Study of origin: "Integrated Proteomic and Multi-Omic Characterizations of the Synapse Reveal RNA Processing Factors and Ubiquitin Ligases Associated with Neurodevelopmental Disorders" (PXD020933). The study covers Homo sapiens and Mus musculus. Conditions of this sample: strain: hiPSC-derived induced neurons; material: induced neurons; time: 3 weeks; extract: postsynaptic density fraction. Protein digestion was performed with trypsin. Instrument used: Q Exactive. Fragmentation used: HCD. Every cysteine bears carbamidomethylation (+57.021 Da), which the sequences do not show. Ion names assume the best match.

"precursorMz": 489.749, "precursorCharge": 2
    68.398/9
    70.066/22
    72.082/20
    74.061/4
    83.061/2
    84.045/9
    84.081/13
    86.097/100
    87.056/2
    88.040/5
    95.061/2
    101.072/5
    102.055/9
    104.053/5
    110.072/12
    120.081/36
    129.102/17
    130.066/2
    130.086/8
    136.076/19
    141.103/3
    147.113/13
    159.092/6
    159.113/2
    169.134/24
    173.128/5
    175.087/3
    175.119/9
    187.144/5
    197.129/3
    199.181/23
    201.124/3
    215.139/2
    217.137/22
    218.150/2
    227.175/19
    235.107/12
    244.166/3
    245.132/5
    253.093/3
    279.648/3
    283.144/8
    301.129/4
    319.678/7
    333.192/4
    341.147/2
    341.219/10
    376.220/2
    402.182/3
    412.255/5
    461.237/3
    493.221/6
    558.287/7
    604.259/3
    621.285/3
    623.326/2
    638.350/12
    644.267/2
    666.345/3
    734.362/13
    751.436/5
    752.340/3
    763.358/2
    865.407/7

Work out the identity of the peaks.
147.113 (y1 +K), 333.192 (y2 +W), 493.221 (y3 +C), 621.285 (y4 +Q), 734.362 (y5 +L), 865.407 (y6 +M), 245.132 (b2 +LM), 129.102 (y1-H2O), 130.086 (y1-NH3), 604.259 (y4-NH3), 217.137 (a2), 402.182 (internal LQC), 84.045 (immonium Q-NH3), 84.081 (immonium K-NH3), 86.097 (immonium L/I), 101.072 (immonium Q), 104.053 (immonium M), 159.092 (immonium W)

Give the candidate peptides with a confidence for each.
1. LMLQCWK | 99%

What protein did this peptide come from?
Proto-oncogene tyrosine-protein kinase receptor Ret (RET, P07949, Homo sapiens), residues 983 to 989 (shared; other genes: 1).

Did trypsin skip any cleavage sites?
No missed sites.

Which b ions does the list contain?
b2.